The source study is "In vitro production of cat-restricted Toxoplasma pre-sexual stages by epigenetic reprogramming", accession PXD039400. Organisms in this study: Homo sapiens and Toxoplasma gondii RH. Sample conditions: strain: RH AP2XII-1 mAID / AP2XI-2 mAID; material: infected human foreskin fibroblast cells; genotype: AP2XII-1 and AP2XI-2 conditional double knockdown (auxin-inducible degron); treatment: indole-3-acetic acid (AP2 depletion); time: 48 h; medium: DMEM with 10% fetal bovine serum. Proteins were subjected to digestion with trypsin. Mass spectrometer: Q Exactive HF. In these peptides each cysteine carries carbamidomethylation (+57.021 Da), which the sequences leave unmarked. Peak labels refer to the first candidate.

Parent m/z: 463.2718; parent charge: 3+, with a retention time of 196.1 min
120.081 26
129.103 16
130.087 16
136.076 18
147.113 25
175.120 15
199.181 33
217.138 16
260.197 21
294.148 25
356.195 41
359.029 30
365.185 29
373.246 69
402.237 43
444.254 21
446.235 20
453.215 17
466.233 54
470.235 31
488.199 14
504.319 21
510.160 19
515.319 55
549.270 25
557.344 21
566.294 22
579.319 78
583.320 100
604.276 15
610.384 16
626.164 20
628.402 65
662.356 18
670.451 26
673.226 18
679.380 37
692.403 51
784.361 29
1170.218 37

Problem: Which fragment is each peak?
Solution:
ion	m/z
y1 +K	147.113
y2 +M[Oxidation]	294.148
y3 +A	365.185
y4 +T	466.233
y5 +L	579.319
y6 +I	692.403
b3 +NLQ	356.195
b4 +N	470.235
b5 +L	583.320
y1-18	129.103
y1-17	130.087
y4-64	402.237
y5-64	515.319
y6-64	628.402
b4-17	453.215
b5-17	566.294
b6-17	679.380

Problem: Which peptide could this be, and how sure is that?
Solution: NLQNLLILTAM[Oxidation]K
Match probability: 0.99

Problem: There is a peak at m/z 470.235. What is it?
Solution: That peak, m/z 470.235, is b4: the first 4 residues (NLQN), charge 1+.

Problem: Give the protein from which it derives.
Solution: Clathrin heavy chain (BN1205_084360, B9PTE8, Toxoplasma gondii), residues 1055 to 1066.